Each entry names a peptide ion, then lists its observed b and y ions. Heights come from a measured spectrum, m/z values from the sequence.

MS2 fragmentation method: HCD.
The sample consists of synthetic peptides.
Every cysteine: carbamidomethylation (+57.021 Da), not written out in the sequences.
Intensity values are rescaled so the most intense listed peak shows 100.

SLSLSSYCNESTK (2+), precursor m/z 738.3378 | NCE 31
147.113 6 y1+
201.123 41 b2+
248.160 4 y2+
288.155 30 b3+
335.193 7 y3+
451.190 3 y7++
464.235 3 y4+
538.222 2 y9++
578.278 7 y5+
638.280 2 y11++
738.367 100 b7+
901.372 14 y7+
988.404 23 y8+
1075.436 45 y9+
1188.520 9 y10+
1275.552 19 y11+

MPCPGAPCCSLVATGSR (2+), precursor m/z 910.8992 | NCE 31
389.131 40 b3+
491.257 12 y5+
590.326 6 y6+
604.282 25 y11++
614.242 14 b6+
716.837 51 y14++
796.853 13 y15++
845.379 13 y16++
1110.503 10 y10+
1207.556 100 y11+
1278.593 7 y12+
1432.667 68 y14+
1592.698 13 y15+

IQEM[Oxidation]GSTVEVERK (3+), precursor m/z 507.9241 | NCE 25
147.113 1 y1+
242.150 23 b2+
303.214 1 y2+
380.222 2 y6++
432.257 5 y3+
502.772 3 y9++
531.325 8 y4+
576.290 12 y10++
640.811 100 y11++
660.367 14 y5+
704.840 39 y12++
1004.537 2 y9+

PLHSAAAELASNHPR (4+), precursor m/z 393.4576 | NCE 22
174.605 2 b3++
175.119 2 y1+
205.119 4 y3++
211.144 1 b2+
218.121 13 b4++
227.786 1 y6+++
253.640 35 b5++
262.140 4 y4++
265.480 6 y7+++
272.172 32 y2+
289.158 37 b6++
305.656 21 y5++
324.677 18 b7++
332.174 13 y9+++
341.175 58 y6++
348.203 12 b3+
355.853 4 y10+++
389.198 100 b8++
397.717 79 y7++
408.542 2 y12+++
409.231 12 y3+
433.886 3 b13+++
435.235 9 b4+
445.740 10 b9++
454.229 7 y13+++
462.238 50 y8++
481.259 3 b10++
491.923 8 y14+++
497.757 51 y9++
506.272 18 b5+
523.274 11 y4+
524.775 5 b11++
533.275 42 y10++
568.794 4 y11++
577.309 26 b6+
610.306 25 y5+
612.310 5 y12++
648.346 14 b7+
681.343 22 y6+
777.389 18 b8+
794.427 7 y7+

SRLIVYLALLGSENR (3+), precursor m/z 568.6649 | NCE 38
175.119 21 y1+
244.140 3 b2+
289.162 19 y2+
366.724 2 b6++
423.266 2 b7++
470.309 3 b4+
505.237 10 y4+
562.258 100 y5+
569.377 21 b5+
675.342 42 y6+
732.440 40 b6+
788.426 13 y7+
845.524 24 b7+
859.463 15 y8+
916.561 52 b8+
1029.646 17 b9+

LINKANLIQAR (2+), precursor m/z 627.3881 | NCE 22
175.119 6 y1+
227.175 15 b2+
246.156 6 y2+
341.218 16 b3+
374.215 14 y3+
457.283 8 y8++
469.313 14 b4+
487.299 12 y4+
514.304 100 y9++
540.350 14 b5+
570.846 15 y10++
600.383 8 y5+
654.393 6 b6+
714.426 32 y6+
767.477 7 b7+
785.463 57 y7+
880.561 5 b8+
913.558 11 y8+
1008.620 2 b9+
1027.601 19 y9+
1079.657 2 b10+

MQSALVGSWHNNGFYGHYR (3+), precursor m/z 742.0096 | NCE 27
175.119 3 y1+
260.106 30 b2+
338.182 2 y2+
347.138 7 b3+
418.175 4 b4+
475.241 1 y3+
531.260 2 b5+
532.263 5 y4+
564.255 1 y9++
630.328 1 b6+
632.784 10 y10++
695.326 6 y5+
725.824 3 y11++
769.340 6 y12++
797.850 45 y13++
842.394 2 y6+
847.385 41 y14++
899.416 5 y7+
903.927 26 y15++
939.445 20 y16++
982.961 100 y17++
1013.459 5 y8+
1046.990 7 y18++
1127.502 10 y9+
1264.561 6 y10+
1450.640 2 y11+
1537.672 1 y12+
1594.693 3 y13+

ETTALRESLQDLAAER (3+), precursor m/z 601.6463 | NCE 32
175.119 17 y1+
231.098 9 b2+
280.164 2 y5++
304.162 8 y2+
375.199 33 y3+
401.706 3 y7++
446.236 81 y4+
559.320 52 y5+
622.810 2 b11++
644.336 21 y11++
672.367 1 b6+
674.347 76 y6+
700.878 38 y12++
736.397 40 y13++
786.921 100 y14++
801.410 2 b7+
802.405 36 y7+
837.444 10 y15++
888.442 7 b8+
915.489 4 y8+
1001.526 8 b9+
1002.521 5 y9+
1129.585 2 b10+
1131.564 2 y10+
1244.612 6 b11+

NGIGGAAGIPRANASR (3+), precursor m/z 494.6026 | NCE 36
172.072 22 b2+
175.119 10 y1+
285.156 9 b3+
386.215 5 y7++
471.267 5 y9++
506.786 9 y10++
518.268 3 y5+
542.305 5 y11++
570.815 11 y12++
599.326 100 y13++
655.868 8 y14++
684.379 5 y15++
711.378 3 b9+
771.422 2 y7+

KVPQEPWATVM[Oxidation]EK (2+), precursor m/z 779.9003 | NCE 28
147.113 1 y1+
228.171 5 b2+
276.155 2 y2+
423.191 3 y3+
453.282 1 b4+
489.242 1 y8++
522.259 1 y4+
582.325 3 b5+
617.792 1 y10++
623.307 3 y5+
666.319 100 y11++
694.344 2 y6+
706.848 1 b12++
715.853 6 y12++
865.457 1 b7+
880.423 1 y7+
936.494 1 b8+
977.476 22 y8+
1037.542 1 b9+
1106.519 8 y9+
1136.610 1 b10+
1234.577 1 y10+
1283.645 1 b11+
1331.630 14 y11+
1412.688 1 b12+
1430.698 1 y12+

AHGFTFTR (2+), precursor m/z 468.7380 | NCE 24
175.119 3 y1+
209.103 73 b2+
266.125 8 b3+
276.167 1 y2+
413.193 2 b4+
423.235 2 y3+
433.219 58 y7++
514.241 1 b5+
524.283 8 y4+
661.309 1 b6+
671.351 10 y5+
728.373 100 y6+
762.357 1 b7+
865.432 1 y7+

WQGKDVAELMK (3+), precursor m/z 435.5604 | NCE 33
147.113 100 y1+
278.153 67 y2+
296.162 5 y5++
308.148 3 b5++
345.696 1 y6++
357.682 2 b6++
391.237 42 y3+
467.257 8 y8++
495.768 12 y9++
500.262 8 b4+
520.280 35 y4+
559.797 5 y10++
591.317 74 y5+
615.289 6 b5+
690.385 23 y6+
805.412 42 y7+
914.437 3 b8+
933.507 4 y8+
990.529 2 y9+

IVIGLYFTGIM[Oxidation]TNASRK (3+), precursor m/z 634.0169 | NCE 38
147.113 35 y1+
213.160 100 b2+
303.214 6 y2+
383.265 17 b4+
390.246 7 y3+
412.208 9 y7++
461.283 11 y4+
497.261 14 y9++
547.785 17 y10++
575.326 12 y5+
621.319 27 y11++
676.374 35 y6+
702.851 11 y12++
787.903 10 y14++
823.409 37 y7+
936.493 10 y8+
993.515 45 y9+
1094.562 37 y10+

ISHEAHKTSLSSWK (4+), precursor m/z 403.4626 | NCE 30
147.113 26 y1+
201.123 9 b2+
210.616 4 y3++
254.132 5 y4++
302.159 13 b8+++
333.192 17 y2+
382.208 9 y10+++
397.875 6 b11+++
420.224 28 y3+
467.225 6 b4+
468.761 4 y8++
470.909 22 y12+++
496.251 14 b9++
499.920 100 y13+++
507.256 55 y4+
537.291 6 y9++
620.340 7 y5+
637.330 14 y11++
707.372 9 y6+
808.420 14 y7+